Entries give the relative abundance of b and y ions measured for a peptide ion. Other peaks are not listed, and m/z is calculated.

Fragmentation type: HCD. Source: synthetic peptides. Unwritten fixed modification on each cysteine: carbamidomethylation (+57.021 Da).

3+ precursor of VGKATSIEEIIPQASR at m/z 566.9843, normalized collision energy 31
- (175.1190,0.020) y1
- (279.6534,0.220) y5(2+)
- (285.1921,0.010) b3
- (333.1881,0.030) y3
- (336.1954,0.020) y6(2+)
- (393.7214,0.020) b8(2+)
- (457.2769,0.020) b5
- (458.2427,0.090) b9(2+)
- (461.2467,0.050) y4
- (514.7848,0.010) b10(2+)
- (544.3090,0.020) b6
- (558.2994,1.000) y5
- (657.3930,0.050) b7
- (671.3835,0.140) y6
- (784.4676,0.050) y7
- (786.4356,0.050) b8
- (913.5101,0.040) y8
- (915.4782,0.270) b9
- (1028.5623,0.150) b10
- (1042.5527,0.020) y9
- (1141.6464,0.010) b11

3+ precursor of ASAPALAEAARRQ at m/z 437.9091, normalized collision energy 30
- (147.0764,0.020) y1
- (159.0764,0.080) b2
- (301.1801,0.030) y5(2+)
- (401.2199,0.060) y7(2+)
- (457.7620,0.200) y8(2+)
- (493.2805,0.360) y9(2+)
- (541.8069,1.000) y10(2+)
- (577.3254,0.330) y11(2+)
- (620.8415,0.220) y12(2+)

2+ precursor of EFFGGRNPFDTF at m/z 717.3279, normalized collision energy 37
- (166.0863,1.000) y1
- (267.1339,0.539) y2
- (277.1183,0.513) b2
- (424.1867,0.026) b3
- (626.2820,0.128) y5
- (694.3307,0.231) b6
- (808.3737,0.333) b7
- (896.4261,0.051) y7
- (905.4265,0.026) b8
- (953.4476,0.128) y8
- (1010.4690,0.692) y9
- (1052.4949,0.103) b9
- (1157.5375,0.513) y10
- (1167.5217,0.410) b10

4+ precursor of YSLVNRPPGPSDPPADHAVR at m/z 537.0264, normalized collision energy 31
- (175.1190,0.030) y1
- (241.6453,0.020) y4(2+)
- (251.1026,0.110) b2
- (345.2245,0.020) y3
- (364.1867,0.020) b3
- (383.2037,0.180) y7(2+)
- (431.7301,1.000) y8(2+)
- (482.2834,0.110) y4
- (489.2436,0.010) y9(2+)
- (532.7596,0.010) y10(2+)
- (561.6168,0.030) y16(3+)
- (581.2860,0.010) y11(2+)
- (594.6396,0.020) y17(3+)
- (597.3104,0.030) y5
- (632.3342,0.020) y18(3+)
- (668.3475,0.060) y6
- (706.8495,0.030) y14(2+)
- (765.4002,0.220) y7
- (784.9000,0.010) y15(2+)
- (841.9215,0.130) y16(2+)
- (862.4530,0.190) y8
- (891.4557,0.090) y17(2+)
- (1064.5120,0.010) y10

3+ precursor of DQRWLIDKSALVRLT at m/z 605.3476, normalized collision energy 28
- (120.0655,0.089) y1
- (244.0928,0.025) b2
- (350.1823,0.063) b5(2+)
- (380.2398,0.038) y7(2+)
- (389.2507,0.051) y3
- (400.1939,0.038) b3
- (406.7243,0.025) b6(2+)
- (444.2873,0.316) y8(2+)
- (488.3191,0.278) y4
- (501.8008,0.203) y9(2+)
- (528.2853,0.152) b8(2+)
- (558.3428,0.063) y10(2+)
- (571.8013,0.266) b9(2+)
- (586.2732,0.063) b4
- (601.4032,0.456) y5
- (607.3198,0.139) b10(2+)
- (663.8619,0.038) b11(2+)
- (672.4403,0.557) y6
- (699.3573,0.380) b5
- (707.9245,0.051) y12(2+)
- (759.4723,1.000) y7
- (785.9750,0.038) y13(2+)
- (812.4413,0.582) b6
- (887.5673,0.076) y8
- (927.4683,0.456) b7
- (1002.5942,0.152) y9
- (1055.5632,0.127) b8

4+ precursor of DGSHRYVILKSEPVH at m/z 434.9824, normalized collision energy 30
- (156.0768,1.000) y1
- (173.0557,0.100) b2
- (176.6026,0.060) y3(2+)
- (241.1239,0.010) y4(2+)
- (255.1452,0.100) y2
- (277.1275,0.040) b5(2+)
- (284.6399,0.020) y5(2+)
- (348.6874,0.100) y6(2+)
- (352.1979,0.660) y3
- (358.6592,0.150) b6(2+)
- (405.2294,0.050) y7(2+)
- (408.1934,0.370) b7(2+)
- (419.5630,0.030) b11(3+)
- (447.5944,0.090) y11(3+)
- (461.7715,0.060) y8(2+)
- (462.5772,0.050) b12(3+)
- (464.7354,0.270) b8(2+)
- (481.2405,0.050) y4
- (493.2806,0.160) y12(3+)
- (494.9282,0.050) b13(3+)
- (511.3057,0.030) y9(2+)
- (521.2775,0.120) b9(2+)
- (522.2913,0.220) y13(3+)
- (527.9510,0.040) b14(3+)
- (541.2985,0.480) y14(3+)
- (553.2477,0.040) b5
- (568.2725,0.340) y5
- (585.3250,0.030) b10(2+)
- (592.8373,0.020) y10(2+)
- (693.3622,0.030) b12(2+)
- (696.3675,0.120) y6
- (716.3110,0.030) b6
- (809.4516,0.050) y7
- (815.3795,0.110) b7
- (928.4636,0.130) b8
- (1041.5476,0.070) b9

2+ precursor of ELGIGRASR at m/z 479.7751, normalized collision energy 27
- (175.1190,0.178) y1
- (243.1339,0.089) b2
- (262.1510,0.022) y2
- (300.1554,0.067) b3
- (330.2010,0.022) y6(2+)
- (333.1881,0.067) y3
- (358.7117,0.111) y7(2+)
- (415.2538,1.000) y8(2+)
- (470.2609,0.089) b5
- (546.3107,0.044) y5
- (626.3621,0.022) b6
- (716.4162,0.111) y7
- (784.4312,0.111) b8

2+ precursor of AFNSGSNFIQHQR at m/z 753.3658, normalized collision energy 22
- (175.1190,0.060) y1
- (219.1128,0.140) b2
- (303.1775,0.190) y2
- (333.1557,0.070) b3
- (420.1878,0.070) b4
- (440.2365,0.420) y3
- (568.2950,0.430) y4
- (587.2916,0.240) y10(2+)
- (644.3130,1.000) y11(2+)
- (681.3791,0.230) y5
- (717.8473,0.080) y12(2+)
- (828.4475,0.160) y6
- (938.4366,0.160) b9
- (942.4904,0.150) y7
- (1029.5225,0.080) y8
- (1066.4952,0.150) b10
- (1086.5439,0.290) y9
- (1173.5759,0.220) y10
- (1203.5542,0.190) b11
- (1287.6189,0.070) y11
- (1331.6127,0.080) b12

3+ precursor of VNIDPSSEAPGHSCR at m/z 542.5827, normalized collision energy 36
- (175.1190,0.050) y1
- (214.1186,0.500) b2
- (280.1239,0.050) y4(2+)
- (308.6346,0.020) y5(2+)
- (327.2027,0.020) b3
- (335.1496,0.030) y2
- (357.1610,0.200) y6(2+)
- (392.6796,0.090) y7(2+)
- (422.1816,0.110) y3
- (442.2296,0.040) b4
- (500.7169,0.060) y9(2+)
- (544.2329,0.080) y10(2+)
- (559.2405,0.070) y4
- (592.7593,0.300) y11(2+)
- (616.2620,0.100) y5
- (650.2728,0.040) y12(2+)
- (713.3148,1.000) y6
- (784.3519,0.300) y7
- (913.3945,0.130) y8
- (1000.4265,0.230) y9
- (1087.4585,0.210) y10
- (1184.5114,0.110) y11
- (1299.5382,0.020) y12

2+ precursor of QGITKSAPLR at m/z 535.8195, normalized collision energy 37
- (175.1190,0.260) y1
- (186.0873,0.240) b2
- (272.1661,0.020) y5(2+)
- (288.2030,0.010) y2
- (299.1714,0.160) b3
- (336.2136,0.060) y6(2+)
- (385.2558,0.190) y3
- (386.7374,0.060) y7(2+)
- (443.2794,0.020) y8(2+)
- (456.2929,0.230) y4
- (471.7902,0.110) y9(2+)
- (543.3250,1.000) y5
- (671.4199,0.450) y6
- (772.4676,0.710) y7
- (885.5516,0.130) y8
- (942.5731,0.070) y9

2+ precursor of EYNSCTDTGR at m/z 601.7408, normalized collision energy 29
- (175.1190,0.400) y1
- (232.1404,0.200) y2
- (293.1132,0.170) b2
- (333.1881,0.430) y3
- (398.6663,0.050) y7(2+)
- (407.1561,0.060) b3
- (448.2150,0.370) y4
- (537.2195,0.080) y9(2+)
- (549.2627,0.810) y5
- (709.2933,0.710) y6
- (796.3254,1.000) y7
- (910.3683,0.820) y8

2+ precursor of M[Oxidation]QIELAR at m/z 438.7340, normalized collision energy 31
- (175.1190,0.230) y1
- (246.1561,0.230) y2
- (276.1013,0.210) b2
- (359.2401,0.370) y3
- (488.2827,1.000) y4
- (601.3668,0.980) y5
- (729.4254,0.180) y6

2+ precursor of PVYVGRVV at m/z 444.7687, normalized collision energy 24
- (197.1284,0.350) b2
- (346.7081,0.010) y6(2+)
- (360.1918,0.100) b3
- (386.2292,0.020) b7(2+)
- (430.2773,0.140) y4
- (459.2602,0.030) b4
- (529.3456,0.180) y5
- (692.4090,1.000) y6
- (791.4774,0.150) y7